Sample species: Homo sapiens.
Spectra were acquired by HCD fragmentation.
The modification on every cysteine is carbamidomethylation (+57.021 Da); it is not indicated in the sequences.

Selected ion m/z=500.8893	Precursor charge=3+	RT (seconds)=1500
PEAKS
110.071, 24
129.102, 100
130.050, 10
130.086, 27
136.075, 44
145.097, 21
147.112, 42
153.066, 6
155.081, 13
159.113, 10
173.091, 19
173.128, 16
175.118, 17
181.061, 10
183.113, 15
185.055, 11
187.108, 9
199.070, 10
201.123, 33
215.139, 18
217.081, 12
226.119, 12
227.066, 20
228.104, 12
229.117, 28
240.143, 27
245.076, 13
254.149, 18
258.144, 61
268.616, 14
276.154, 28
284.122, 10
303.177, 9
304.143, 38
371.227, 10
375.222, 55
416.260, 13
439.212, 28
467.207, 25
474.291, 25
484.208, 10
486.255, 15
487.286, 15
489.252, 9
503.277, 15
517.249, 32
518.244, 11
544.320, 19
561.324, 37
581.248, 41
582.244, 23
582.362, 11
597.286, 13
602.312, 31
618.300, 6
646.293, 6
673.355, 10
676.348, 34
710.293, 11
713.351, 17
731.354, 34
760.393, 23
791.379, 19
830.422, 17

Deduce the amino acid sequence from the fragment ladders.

With m/z 500.8893 and charge 3+, the precursor has a neutral mass of 1499.646 Da.

With water plus a proton (19.018) as the starting point, the y ladder from the C-terminus reads:
y1 147.112: +128.094 = K
y2 276.154: +129.042 = E
y3 375.222: +99.068 = V
y4 474.291: +99.069 = V
y5 561.324: +87.033 = S
y6 676.348: +115.024 = D
y7 791.379: +115.031 = D
From: last y ion; to: whole peptide (MH+); difference: 709.27 = a gap (residues unknown)

b series read N-terminus first; origin at a proton (1.007):
b2 304.143: +303.136 = a gap that could be M(+15.99) + R
b3 467.207: +163.064 = Y
b4 581.248: +114.041 = N
b5 710.293: +129.045 = E

Sequence with mass gaps: [303.136]YNEDDSVVEK.

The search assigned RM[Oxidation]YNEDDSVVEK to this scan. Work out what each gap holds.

303.136 Da is RM[Oxidation], whose residues add up to 303.137.
The whole peptide comes to 1499.656 Da, against 1499.646 measured.

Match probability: 99%
Fragment annotation: y1-18 = 129.102, y2-18 = 258.144, y3 = 375.222, Imm-Y = 136.075, y1 = 147.112, b4 = 581.248, b2 = 304.143, y5 = 561.324, y6 = 676.348, b4-64 = 517.249, y2 = 276.154, a3 = 439.212, b2-64 = 240.143, y1-17 = 130.086, y4 = 474.291, b3 = 467.207, y7 = 791.379, b5 = 710.293, b5-64 = 646.293